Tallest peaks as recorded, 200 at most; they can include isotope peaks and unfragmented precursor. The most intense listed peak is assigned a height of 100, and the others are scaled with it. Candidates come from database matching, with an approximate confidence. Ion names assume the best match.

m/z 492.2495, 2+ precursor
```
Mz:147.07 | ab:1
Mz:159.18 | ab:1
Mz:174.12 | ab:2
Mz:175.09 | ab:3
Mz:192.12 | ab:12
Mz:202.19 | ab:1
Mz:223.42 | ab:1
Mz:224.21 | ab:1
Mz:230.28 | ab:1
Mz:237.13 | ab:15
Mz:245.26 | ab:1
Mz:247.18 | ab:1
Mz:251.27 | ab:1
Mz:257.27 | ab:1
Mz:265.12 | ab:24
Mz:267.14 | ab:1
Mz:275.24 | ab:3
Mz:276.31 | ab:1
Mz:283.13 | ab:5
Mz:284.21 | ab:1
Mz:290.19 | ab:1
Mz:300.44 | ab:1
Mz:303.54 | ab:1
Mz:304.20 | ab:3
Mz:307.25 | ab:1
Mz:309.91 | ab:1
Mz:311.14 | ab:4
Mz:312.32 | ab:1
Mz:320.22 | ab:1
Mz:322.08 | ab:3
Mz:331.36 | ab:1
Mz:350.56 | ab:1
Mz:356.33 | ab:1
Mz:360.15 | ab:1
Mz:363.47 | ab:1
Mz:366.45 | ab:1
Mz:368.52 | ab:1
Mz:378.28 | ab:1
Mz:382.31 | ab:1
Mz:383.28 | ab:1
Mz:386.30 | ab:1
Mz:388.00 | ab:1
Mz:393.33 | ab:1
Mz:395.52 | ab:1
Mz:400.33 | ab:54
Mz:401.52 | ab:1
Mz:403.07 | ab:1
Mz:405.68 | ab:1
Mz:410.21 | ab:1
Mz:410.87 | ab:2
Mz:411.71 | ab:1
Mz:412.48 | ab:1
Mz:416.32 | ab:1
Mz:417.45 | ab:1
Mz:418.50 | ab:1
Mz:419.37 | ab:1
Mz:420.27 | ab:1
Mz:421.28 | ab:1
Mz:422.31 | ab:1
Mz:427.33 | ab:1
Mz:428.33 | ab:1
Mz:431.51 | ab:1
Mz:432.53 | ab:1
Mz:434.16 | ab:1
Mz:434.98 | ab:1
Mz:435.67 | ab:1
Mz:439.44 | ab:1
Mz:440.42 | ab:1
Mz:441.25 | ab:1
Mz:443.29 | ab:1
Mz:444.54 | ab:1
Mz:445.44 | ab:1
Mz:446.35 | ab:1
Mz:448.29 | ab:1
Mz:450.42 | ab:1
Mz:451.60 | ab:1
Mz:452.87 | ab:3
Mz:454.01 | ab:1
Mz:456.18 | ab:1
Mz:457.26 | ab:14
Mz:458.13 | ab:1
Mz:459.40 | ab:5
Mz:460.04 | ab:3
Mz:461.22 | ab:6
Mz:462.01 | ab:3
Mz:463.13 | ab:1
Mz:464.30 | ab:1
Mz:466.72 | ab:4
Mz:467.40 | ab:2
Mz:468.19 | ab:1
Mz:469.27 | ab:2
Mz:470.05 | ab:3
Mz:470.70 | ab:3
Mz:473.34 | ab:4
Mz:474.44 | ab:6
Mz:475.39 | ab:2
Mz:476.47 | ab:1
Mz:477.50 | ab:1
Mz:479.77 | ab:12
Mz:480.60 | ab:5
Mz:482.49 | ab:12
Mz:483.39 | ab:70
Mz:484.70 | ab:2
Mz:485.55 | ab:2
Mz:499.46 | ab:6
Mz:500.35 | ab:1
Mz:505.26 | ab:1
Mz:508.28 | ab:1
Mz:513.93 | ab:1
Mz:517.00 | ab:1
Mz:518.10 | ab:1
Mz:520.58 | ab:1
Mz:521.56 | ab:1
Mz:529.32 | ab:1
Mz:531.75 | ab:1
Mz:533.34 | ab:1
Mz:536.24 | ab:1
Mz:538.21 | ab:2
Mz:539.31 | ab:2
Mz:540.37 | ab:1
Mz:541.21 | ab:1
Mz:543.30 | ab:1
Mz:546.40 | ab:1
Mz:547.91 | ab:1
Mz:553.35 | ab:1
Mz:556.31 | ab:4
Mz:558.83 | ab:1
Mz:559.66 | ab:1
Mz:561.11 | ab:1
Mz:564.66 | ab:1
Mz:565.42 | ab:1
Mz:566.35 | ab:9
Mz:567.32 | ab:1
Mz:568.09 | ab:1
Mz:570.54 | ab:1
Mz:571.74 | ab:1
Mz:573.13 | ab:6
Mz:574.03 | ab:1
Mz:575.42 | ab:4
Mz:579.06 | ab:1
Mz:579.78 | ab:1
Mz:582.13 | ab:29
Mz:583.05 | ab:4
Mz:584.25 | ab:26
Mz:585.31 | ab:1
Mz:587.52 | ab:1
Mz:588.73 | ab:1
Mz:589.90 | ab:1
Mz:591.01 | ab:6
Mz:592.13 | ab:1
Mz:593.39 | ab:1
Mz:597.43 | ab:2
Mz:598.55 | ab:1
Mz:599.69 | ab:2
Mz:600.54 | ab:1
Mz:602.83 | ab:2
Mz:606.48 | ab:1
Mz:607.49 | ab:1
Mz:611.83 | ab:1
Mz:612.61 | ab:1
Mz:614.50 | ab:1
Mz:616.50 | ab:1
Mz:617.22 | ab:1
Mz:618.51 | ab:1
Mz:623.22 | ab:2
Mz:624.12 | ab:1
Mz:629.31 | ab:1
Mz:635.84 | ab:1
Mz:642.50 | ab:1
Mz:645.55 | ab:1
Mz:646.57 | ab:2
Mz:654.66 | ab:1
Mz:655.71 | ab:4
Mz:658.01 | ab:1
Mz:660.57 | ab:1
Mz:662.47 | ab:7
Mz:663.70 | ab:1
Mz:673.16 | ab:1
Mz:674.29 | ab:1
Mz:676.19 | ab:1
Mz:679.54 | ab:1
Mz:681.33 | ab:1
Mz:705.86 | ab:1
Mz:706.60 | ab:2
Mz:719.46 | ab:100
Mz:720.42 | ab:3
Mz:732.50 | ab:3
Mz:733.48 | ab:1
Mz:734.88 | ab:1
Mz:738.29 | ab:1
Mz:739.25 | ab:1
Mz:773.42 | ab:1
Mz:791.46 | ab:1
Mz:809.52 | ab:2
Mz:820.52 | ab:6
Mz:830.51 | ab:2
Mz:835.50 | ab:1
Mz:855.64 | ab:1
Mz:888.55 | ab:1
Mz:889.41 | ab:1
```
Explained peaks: 175.09 = y1, 400.33 = y3, 499.46 = y4, 662.47 = y5, 719.46 = y6, 820.52 = y7, 265.12 = b2, 584.25 = b5, 304.20 = b3-H2O, 566.35 = b5-H2O, 237.13 = a2, 457.26 = a4, 556.31 = a5, 483.39 = prec-H2O(2+), 401.52 = y3 13C, 500.35 = y4 13C, 567.32 = b5-H2O 13C, 585.31 = b5 13C, 720.42 = y6 13C
Interpretation: YTGYVPQR
Posterior probability: 0.99
Modified residues: none; Bond coverage: 6 of 7; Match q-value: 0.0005; Order taken from the database: P6-Q7

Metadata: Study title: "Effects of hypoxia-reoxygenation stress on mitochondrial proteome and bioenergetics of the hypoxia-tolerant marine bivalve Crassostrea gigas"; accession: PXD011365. Organism of origin: Magallana gigas. The peptides come from proteins digested with trypsin. The data were collected using CID fragmentation. Fragment m/z values are accurate only to about 0.5.